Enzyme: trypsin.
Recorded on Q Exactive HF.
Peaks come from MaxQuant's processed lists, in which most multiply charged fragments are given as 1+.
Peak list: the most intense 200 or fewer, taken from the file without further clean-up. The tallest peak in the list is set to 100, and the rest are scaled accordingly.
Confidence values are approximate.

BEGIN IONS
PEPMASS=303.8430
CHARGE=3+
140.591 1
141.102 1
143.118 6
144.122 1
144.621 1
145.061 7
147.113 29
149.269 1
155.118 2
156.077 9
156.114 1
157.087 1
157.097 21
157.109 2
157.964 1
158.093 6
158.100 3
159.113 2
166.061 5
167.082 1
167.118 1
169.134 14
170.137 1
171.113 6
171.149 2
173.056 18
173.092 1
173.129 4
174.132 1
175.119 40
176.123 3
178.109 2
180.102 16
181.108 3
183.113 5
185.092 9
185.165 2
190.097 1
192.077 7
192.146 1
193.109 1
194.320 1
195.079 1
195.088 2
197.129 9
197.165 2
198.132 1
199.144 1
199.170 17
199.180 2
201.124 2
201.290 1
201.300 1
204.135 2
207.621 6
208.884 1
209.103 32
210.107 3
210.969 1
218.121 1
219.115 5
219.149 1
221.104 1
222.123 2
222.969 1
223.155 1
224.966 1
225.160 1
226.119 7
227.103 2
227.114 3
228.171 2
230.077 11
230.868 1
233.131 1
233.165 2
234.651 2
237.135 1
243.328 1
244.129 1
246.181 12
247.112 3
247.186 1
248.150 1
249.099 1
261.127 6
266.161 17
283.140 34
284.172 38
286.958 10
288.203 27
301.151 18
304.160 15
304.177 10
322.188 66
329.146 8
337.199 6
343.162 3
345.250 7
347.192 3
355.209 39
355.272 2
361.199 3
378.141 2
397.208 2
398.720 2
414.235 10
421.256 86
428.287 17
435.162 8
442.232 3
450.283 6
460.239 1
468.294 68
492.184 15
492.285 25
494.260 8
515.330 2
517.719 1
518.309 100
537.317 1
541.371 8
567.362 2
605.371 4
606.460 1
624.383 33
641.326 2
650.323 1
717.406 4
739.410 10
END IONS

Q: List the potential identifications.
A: LGDGVIAHK, probability 99%

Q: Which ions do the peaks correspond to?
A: 147.113 = y1 | 284.172 = y2 | 355.209 = y3 | 178.109 = y3²⁺ | 468.294 = y4 | 234.651 = y4²⁺ | 567.362 = y5 | 624.383 = y6 | 739.410 = y7 | 398.720 = y8²⁺ | 171.113 = b2 | 343.162 = b4 | 442.232 = b5 | 266.161 = y2-H2O | 337.199 = y3-H2O | 450.283 = y4-H2O | 143.118 = a2 | 414.235 = a5 | 230.077 = internal GDG | 322.188 = internal IAH | 329.146 = internal GDGV | 421.256 = internal VIAH | 144.122 = a2 M+1

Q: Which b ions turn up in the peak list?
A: b2, b4 and b5.

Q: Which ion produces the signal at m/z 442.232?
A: What appears at m/z 442.232 is b5, namely the first 5 residues (LGDGV), charge 1+.

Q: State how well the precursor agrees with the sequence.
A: The calculated m/z is 303.8433, so the error is -0.9 ppm.